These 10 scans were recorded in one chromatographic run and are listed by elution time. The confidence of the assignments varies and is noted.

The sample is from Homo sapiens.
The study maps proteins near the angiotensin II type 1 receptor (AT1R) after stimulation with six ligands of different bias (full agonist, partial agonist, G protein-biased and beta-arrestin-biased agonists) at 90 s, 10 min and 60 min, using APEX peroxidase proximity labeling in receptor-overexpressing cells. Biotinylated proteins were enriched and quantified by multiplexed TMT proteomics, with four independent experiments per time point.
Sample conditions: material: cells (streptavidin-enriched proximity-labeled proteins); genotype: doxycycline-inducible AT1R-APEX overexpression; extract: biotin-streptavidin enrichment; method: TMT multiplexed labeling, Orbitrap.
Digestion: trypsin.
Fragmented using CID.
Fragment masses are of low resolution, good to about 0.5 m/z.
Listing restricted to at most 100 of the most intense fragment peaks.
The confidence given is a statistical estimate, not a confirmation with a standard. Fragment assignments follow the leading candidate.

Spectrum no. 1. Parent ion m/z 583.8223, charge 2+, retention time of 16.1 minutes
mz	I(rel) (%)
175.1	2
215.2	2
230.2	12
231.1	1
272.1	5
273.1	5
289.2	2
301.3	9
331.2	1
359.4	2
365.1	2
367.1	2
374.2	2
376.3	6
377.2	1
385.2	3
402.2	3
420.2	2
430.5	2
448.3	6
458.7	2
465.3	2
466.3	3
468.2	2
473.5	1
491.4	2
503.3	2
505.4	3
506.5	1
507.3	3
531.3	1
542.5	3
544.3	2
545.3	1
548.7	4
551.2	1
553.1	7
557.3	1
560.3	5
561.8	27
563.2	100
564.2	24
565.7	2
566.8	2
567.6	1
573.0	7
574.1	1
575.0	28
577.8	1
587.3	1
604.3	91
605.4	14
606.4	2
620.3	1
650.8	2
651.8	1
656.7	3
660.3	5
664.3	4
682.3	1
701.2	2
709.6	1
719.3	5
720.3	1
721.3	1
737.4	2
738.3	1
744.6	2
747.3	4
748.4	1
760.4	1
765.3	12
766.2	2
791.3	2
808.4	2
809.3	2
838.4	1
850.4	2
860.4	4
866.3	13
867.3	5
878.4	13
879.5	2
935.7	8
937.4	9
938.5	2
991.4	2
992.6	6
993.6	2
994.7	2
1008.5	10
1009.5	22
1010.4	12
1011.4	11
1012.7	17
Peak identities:
y(4)	402.2
y(5)	503.3
y(6)	604.3
y(7)	719.3
y(8)	866.3
b(1)	301.3
b(2)	448.3
b(3)	563.2
b(4)	664.3
b(5)	765.3
b(6)	878.4
b(7)	935.7
b(8)	992.6
y(3)-NH3	272.1
y(4)-NH3	385.2
b(5)-H2O	747.3
b(6)-H2O	860.4
a(5)	737.4
precursor-H2O++	575.0
b(3) 13C	564.2
y(6) 13C	605.4
y(7) 13C	720.3
b(5)-H2O 13C	748.4
b(5) 13C	766.2
y(8) 13C	867.3
b(6) 13C	879.5
b(8) 13C	993.6
Sequence: [TMT6plex]-AFDTTLGGR [firm]

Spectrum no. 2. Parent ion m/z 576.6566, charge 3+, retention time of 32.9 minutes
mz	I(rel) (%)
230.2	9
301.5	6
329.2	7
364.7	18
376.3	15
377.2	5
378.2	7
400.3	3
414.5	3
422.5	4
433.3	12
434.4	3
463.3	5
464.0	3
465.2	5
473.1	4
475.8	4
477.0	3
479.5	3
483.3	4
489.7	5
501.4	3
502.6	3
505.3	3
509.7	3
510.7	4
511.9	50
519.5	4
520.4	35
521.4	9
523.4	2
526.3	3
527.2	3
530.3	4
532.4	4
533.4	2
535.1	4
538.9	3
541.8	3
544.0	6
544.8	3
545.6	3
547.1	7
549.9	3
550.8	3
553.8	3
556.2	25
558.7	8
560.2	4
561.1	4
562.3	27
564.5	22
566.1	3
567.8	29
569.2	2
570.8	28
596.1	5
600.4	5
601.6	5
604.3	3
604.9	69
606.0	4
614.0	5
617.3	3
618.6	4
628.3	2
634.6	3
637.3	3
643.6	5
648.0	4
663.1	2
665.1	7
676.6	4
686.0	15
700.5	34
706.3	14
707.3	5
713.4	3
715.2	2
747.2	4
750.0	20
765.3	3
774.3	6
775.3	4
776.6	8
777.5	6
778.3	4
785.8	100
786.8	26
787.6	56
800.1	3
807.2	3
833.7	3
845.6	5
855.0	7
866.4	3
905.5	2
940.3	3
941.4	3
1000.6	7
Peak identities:
y(1)	376.3
y(2)	433.3
y(3)	520.4
y(5)++	364.7
y(12)++	700.5
b(2)	400.3
b(4)	600.4
b(8)	1000.6
b(10)++	604.9
y(9)-H2O++ or y(9)-NH3++	556.2
precursor-H2O+++	570.8
y(1) 13C	377.2
y(2) 13C	434.4
y(3) 13C	521.4
Sequence: [TMT6plex]-VATVLATDADSGK[TMT6plex] plus a sodium ion in place of a proton (+21.982 Da), site not determined [good]

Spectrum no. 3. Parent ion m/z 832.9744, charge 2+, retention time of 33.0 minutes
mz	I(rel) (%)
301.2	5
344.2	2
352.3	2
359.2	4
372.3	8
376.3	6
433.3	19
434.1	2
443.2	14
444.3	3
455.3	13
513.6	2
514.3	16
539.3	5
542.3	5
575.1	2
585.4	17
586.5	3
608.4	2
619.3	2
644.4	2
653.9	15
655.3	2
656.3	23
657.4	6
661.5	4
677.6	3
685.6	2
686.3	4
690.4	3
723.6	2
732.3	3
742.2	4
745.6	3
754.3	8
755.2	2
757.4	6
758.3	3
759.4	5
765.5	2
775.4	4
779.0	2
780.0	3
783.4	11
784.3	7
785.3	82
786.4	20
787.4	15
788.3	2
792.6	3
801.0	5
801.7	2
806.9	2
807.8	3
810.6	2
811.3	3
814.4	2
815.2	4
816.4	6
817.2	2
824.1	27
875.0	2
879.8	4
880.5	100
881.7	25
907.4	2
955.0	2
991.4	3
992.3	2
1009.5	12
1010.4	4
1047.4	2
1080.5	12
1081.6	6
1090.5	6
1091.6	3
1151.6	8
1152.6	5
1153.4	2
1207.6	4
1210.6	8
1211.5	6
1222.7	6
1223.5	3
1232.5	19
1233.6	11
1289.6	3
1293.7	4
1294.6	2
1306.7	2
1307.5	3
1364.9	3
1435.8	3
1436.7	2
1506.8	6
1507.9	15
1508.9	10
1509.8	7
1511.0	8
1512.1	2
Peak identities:
y(1)	376.3
y(2)	539.3
y(3)	686.3
y(4)	783.4
y(5)	880.5
y(6)	1009.5
y(7)	1080.5
y(8)	1151.6
y(9)	1222.7
y(10)	1293.7
y(11)	1364.9
b(1)	301.2
b(2)	372.3
b(3)	443.2
b(4)	514.3
b(5)	585.4
b(6)	656.3
b(7)	785.3
b(11)	1289.6
y(1)-NH3	359.2
y(4)-H2O	765.5
y(6)-H2O	991.4
a(2)	344.2
a(7)	757.4
precursor-H2O++	824.1
b(3) 13C	444.3
b(5) 13C	586.5
b(6) 13C	657.4
y(4) 13C	784.3
b(7) 13C	786.4
y(5) 13C	881.7
y(6)-H2O 13C	992.3
y(6) 13C	1010.4
y(7) 13C	1081.6
y(8) 13C	1152.6
y(10) 13C	1294.6
Sequence: [TMT6plex]-AAAAAAEPPFYK[TMT6plex] [firm]

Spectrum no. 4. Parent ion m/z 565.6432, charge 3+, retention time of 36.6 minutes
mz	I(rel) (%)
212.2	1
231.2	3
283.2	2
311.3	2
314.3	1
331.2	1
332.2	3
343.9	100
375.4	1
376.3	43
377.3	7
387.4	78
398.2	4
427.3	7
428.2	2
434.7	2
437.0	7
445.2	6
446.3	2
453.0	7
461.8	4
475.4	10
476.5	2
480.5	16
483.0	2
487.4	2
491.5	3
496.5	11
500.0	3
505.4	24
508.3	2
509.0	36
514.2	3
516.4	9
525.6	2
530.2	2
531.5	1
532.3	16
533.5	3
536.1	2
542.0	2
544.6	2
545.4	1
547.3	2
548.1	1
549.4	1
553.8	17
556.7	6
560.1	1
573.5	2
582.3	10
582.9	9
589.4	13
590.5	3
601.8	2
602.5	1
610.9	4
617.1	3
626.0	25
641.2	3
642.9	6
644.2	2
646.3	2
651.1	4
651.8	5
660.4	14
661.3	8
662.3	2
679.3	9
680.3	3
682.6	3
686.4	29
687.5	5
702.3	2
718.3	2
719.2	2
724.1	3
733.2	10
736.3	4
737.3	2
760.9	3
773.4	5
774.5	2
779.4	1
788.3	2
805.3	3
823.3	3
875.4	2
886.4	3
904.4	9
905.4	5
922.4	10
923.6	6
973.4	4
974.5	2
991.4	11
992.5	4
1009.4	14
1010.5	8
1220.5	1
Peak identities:
y(1)	376.3
y(2)	475.4
y(3)	532.3
y(4)	589.4
y(5)	686.4
y(5)++	343.9
y(6)	773.4
y(6)++	387.4
y(7)++	437.0
y(8)++	480.5
y(9)++	509.0
y(11)++	626.0
y(13)++	733.2
b(2)	231.2
b(3)	332.2
b(4)	445.2
b(6)	679.3
b(7)	736.3
b(8)	823.3
b(9)	922.4
b(9)++	461.8
b(10)	1009.4
b(10)++	505.4
b(11)++	553.8
b(13)	1220.5
b(13)++	610.9
b(14)++	660.4
b(4)-H2O	427.3
b(5)-H2O	514.2
b(8)-H2O	805.3
b(9)-H2O	904.4
b(10)-H2O	991.4
b(10)-H2O++	496.5
b(13)-H2O++	601.8
b(12)++ or y(10)++	582.3
y(1) 13C	377.3
b(4)-H2O 13C	428.2
b(4) 13C	446.3
y(2) 13C	476.5
y(4) 13C	590.5
b(6) 13C	680.3
y(5) 13C	687.5
b(7) 13C	737.3
y(6) 13C	774.5
b(9)-H2O 13C	905.4
b(9) 13C	923.6
b(10)-H2O 13C	992.5
b(10) 13C	1010.5
Sequence: TETISFGSVSPGGVK[TMT6plex] [firm]

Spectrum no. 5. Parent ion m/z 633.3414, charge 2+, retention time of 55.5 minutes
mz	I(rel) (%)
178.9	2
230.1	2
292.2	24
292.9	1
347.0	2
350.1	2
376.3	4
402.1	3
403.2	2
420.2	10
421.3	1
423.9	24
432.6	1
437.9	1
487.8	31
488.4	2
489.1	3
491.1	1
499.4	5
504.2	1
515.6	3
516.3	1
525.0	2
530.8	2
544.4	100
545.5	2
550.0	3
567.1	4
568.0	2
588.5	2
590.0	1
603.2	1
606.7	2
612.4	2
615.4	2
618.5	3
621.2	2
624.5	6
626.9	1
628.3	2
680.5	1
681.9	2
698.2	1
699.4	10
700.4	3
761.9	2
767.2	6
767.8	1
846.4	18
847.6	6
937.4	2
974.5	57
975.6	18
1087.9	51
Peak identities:
y(2)	292.2
y(3)	420.2
y(4)	567.1
y(6)	767.2
b(3)	499.4
b(4)	628.3
b(5)	699.4
b(6)	846.4
b(7)	974.5
b(8)	1087.9
y(3)-H2O	402.1
y(5)-NH3	621.2
precursor-H2O++	624.5
y(3) 13C	421.3
y(4) 13C	568.0
b(5) 13C	700.4
b(6) 13C	847.6
b(7) 13C	975.6
Sequence: [TMT6plex]-VAVEAFQIC[Carbamidomethyl] [firm]

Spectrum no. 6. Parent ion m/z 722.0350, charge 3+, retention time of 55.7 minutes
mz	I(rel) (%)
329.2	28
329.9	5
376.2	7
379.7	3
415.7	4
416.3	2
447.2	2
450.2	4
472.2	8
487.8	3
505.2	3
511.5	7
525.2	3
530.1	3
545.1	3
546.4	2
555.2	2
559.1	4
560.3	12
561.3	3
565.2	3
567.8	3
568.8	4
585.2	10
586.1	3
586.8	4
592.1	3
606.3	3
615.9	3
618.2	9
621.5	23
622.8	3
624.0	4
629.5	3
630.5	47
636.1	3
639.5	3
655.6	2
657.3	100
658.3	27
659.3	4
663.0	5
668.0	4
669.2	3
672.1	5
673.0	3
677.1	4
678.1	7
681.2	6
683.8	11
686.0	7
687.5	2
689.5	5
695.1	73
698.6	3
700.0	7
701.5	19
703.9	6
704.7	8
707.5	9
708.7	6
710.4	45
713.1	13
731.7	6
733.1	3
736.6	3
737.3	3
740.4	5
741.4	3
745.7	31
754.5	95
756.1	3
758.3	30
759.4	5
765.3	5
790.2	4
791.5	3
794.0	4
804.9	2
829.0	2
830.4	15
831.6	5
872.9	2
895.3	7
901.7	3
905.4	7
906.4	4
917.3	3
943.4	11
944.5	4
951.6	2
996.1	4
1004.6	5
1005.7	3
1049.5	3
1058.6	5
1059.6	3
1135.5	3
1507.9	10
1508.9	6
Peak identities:
y(4)	560.3
y(5)	657.3
y(5)++	329.2
y(6)	758.3
y(7)	905.4
b(2)	416.3
b(4)	618.2
b(6)	830.4
b(7)	943.4
b(8)	1058.6
b(9)++	586.8
b(10)++	630.5
b(11)++	703.9
b(12)	1507.9
b(12)++	754.5
b(10)-H2O++	621.5
b(11)-H2O++	695.1
b(12)-H2O++	745.7
y(4) 13C	561.3
y(5) 13C	658.3
y(6) 13C	759.4
y(7) 13C	906.4
b(7) 13C	944.5
b(8) 13C	1059.6
b(12) 13C	1508.9
Sequence: [TMT6plex]-SVSDVLLDNSFTPPC[Carbamidomethyl]QR [firm]

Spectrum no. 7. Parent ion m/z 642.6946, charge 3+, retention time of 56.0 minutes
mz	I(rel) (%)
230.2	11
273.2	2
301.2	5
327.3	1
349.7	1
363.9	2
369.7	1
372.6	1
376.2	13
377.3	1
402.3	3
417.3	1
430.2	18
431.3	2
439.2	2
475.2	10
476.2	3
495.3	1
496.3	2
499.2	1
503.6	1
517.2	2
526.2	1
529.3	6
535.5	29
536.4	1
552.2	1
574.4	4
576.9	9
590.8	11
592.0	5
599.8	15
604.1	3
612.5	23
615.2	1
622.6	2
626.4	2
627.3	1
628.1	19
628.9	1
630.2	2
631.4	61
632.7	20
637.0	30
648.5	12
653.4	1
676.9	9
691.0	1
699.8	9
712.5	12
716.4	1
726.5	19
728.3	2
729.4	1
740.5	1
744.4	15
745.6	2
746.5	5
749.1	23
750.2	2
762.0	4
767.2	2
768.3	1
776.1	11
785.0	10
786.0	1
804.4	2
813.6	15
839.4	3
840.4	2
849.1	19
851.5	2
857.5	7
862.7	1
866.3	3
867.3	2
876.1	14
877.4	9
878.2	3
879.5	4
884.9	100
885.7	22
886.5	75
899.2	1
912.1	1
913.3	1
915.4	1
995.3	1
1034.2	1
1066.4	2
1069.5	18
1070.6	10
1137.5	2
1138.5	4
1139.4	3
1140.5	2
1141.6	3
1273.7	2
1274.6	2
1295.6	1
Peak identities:
y(1)	376.2
y(2)	475.2
y(3)	574.4
y(4)	631.4
y(8)	1069.5
y(8)++	535.5
y(11)++	699.8
y(12)++	749.1
y(13)++	813.6
b(1)	301.2
b(2)	430.2
b(3)	529.3
b(5)	744.4
b(6)	857.5
b(10)++	648.5
b(11)++	676.9
b(12)++	726.5
b(13)++	776.1
b(4)-NH3	626.4
b(6)-H2O	839.4
b(9)-NH3	1141.6
a(2)	402.3
precursor-H2O+++	637.0
y(1) 13C	377.3
b(2) 13C	431.3
y(2) 13C	476.2
b(5) 13C	745.6
y(8) 13C	1070.6
Sequence: [TMT6plex]-AEVNTIPGFDGVVK[TMT6plex] plus a sodium ion in place of a proton (+21.982 Da), site not determined [good]

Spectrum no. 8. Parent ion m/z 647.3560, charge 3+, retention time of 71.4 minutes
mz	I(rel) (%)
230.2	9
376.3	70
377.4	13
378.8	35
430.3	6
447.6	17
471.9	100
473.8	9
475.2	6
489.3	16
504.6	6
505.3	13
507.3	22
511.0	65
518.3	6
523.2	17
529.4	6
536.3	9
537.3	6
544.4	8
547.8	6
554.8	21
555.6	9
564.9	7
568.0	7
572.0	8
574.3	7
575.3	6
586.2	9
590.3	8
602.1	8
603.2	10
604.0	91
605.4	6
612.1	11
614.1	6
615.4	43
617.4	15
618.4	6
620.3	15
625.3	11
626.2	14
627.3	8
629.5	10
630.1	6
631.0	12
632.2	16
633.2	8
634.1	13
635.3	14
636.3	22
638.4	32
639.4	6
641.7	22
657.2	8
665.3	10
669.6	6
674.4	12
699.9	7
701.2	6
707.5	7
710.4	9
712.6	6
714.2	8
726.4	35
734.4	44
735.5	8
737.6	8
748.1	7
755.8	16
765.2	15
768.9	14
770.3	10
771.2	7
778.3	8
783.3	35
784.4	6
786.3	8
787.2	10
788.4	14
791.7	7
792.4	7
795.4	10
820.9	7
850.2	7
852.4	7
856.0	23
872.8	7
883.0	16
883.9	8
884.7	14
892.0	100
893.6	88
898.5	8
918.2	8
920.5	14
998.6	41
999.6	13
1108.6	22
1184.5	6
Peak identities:
y(1)	376.3
y(2)	489.3
y(3)	603.2
y(4)	734.4
y(6)++	471.9
y(7)++	529.4
y(11)++	755.8
b(2)	430.3
b(3)	544.4
b(5)	770.3
b(7)	998.6
b(9)++	604.0
b(11)++	726.4
b(12)++	783.3
precursor-H2O+++	641.7
y(1) 13C	377.4
y(4) 13C	735.5
b(7) 13C	999.6
Sequence: [TMT6plex]-AENLLLDADMNIK[TMT6plex] + a sodium ion in place of a proton (+21.982 Da) (site open) [good]

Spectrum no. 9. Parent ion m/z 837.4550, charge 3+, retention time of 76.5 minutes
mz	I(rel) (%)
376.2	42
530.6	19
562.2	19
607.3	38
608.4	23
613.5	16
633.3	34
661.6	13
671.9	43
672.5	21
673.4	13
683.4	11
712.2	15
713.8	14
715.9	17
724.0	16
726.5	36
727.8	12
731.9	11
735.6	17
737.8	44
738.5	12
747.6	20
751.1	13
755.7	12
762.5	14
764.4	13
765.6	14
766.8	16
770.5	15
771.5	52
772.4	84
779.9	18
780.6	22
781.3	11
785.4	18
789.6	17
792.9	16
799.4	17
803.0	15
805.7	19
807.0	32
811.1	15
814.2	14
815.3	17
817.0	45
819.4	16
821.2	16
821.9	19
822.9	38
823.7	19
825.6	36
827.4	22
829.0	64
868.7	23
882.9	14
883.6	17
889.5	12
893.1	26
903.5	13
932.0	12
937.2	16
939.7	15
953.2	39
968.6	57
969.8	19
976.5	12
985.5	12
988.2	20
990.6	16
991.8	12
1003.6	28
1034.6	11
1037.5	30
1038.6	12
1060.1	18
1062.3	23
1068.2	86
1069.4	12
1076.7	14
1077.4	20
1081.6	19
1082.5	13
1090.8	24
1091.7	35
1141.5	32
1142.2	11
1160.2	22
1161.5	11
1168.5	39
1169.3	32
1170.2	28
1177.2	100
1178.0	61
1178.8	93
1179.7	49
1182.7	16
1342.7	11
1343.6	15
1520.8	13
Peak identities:
y(1)	376.2
y(3)	633.3
y(7)	1037.5
y(10)	1342.7
y(10)++	671.9
y(14)++	893.1
y(17)++	1062.3
y(18)++	1090.8
b(4)	613.5
b(5)	726.5
b(7)	968.6
b(8)	1081.6
b(9)	1168.5
b(12)++	737.8
b(15)++	882.9
b(16)++	939.7
b(17)++	1003.6
b(18)++	1068.2
y(7) 13C	1038.6
b(8) 13C	1082.5
Sequence: [TMT6plex]-TGPQLLELSPGEGFSIQEK[TMT6plex] and a sodium ion in place of a proton (+21.982 Da), position not fixed by the fragments [good]

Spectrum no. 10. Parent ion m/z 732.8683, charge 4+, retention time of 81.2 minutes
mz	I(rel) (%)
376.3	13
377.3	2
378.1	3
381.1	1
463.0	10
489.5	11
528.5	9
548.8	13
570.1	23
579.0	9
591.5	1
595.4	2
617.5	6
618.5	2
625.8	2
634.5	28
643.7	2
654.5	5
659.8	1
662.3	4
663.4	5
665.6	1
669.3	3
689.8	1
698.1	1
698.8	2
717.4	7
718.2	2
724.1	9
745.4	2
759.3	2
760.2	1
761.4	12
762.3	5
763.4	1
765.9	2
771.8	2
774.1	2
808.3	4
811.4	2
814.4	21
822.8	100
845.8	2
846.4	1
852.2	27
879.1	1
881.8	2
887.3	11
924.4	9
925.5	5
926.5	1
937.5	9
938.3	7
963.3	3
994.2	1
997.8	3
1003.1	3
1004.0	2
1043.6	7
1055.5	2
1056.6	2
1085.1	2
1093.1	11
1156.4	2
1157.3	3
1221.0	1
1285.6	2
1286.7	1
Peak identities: nothing assigned
Sequence: no reliable match